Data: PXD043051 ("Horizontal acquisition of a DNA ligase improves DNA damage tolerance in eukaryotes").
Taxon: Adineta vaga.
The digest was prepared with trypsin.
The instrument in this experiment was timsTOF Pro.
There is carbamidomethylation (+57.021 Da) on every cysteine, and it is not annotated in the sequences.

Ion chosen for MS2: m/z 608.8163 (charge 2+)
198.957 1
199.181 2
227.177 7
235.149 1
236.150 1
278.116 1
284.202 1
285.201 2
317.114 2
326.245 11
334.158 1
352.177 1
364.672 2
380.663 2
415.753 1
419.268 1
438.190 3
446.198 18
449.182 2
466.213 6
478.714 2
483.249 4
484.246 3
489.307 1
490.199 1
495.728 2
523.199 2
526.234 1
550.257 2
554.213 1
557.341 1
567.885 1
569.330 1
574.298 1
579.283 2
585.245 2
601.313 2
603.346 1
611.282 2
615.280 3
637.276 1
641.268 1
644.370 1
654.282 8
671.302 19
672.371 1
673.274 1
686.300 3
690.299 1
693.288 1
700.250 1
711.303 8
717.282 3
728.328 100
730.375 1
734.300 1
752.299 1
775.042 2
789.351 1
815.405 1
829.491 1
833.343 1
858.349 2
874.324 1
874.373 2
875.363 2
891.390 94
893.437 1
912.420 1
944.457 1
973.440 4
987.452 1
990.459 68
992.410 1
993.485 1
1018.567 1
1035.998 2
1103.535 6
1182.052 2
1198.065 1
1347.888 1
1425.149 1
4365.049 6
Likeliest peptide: LLVYGGMNGHR - confident, 99%
Molecular formula: C53H85N17O14S
Bond coverage: 7 of 10
Order not fixed by the main ion series: N8-R11
Fragment matches: {"y7": 728.328, "y8": 891.390, "y9": 990.459, "y6": 671.302, "y8++": 446.198, "b3": 326.245, "y6-NH3": 654.282, "y7-NH3": 711.303, "b2": 227.177, "y4-NH3": 466.213, "y10": 1103.535, "y4": 483.249, "y9-NH3": 973.440, "y9++": 495.728, "y7++": 364.672, "y8-NH3": 874.373, "a2": 199.181, "b6": 603.346, "y3-NH3": 352.177, "b4": 489.307, "int(YGG)": 278.116}